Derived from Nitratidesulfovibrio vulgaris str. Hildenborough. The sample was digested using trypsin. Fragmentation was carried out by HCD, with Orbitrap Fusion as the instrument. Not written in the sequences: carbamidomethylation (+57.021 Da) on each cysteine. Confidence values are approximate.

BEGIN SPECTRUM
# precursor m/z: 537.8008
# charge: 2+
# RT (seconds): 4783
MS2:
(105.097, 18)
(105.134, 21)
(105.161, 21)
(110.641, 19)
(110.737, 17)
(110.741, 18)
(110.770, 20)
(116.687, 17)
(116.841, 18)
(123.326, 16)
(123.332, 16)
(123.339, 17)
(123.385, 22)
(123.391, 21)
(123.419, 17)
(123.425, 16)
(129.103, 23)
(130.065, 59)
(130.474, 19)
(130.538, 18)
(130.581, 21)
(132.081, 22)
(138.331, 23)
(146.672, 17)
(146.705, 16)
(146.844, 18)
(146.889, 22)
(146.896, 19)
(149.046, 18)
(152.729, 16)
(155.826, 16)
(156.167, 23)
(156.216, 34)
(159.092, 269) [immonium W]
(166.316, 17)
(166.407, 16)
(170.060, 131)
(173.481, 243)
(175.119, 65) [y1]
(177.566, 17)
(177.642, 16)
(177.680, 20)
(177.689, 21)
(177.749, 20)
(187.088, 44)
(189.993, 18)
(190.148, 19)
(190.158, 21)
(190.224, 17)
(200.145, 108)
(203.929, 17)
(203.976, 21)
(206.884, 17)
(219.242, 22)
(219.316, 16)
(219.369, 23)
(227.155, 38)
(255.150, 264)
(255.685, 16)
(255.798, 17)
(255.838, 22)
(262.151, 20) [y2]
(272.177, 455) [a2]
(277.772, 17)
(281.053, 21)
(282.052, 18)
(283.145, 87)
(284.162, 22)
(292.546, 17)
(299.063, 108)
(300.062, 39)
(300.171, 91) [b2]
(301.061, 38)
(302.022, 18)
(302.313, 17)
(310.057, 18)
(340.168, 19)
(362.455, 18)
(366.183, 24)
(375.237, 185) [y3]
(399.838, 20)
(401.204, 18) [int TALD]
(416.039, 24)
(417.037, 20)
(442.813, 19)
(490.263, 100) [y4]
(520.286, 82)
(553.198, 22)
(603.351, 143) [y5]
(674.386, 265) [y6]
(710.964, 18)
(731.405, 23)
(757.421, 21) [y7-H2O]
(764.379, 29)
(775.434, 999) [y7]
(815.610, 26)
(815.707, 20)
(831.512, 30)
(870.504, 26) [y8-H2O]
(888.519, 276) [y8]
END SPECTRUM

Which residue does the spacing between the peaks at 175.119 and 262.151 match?
A difference of 87.032 is observed; it matches serine (S), residue mass 87.032.

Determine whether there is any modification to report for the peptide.
No reportable modification.

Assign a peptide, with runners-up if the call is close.
  WLTALDLSR 99%

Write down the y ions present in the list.
y1, y2, y3, y4, y5, y6, y7 and y8.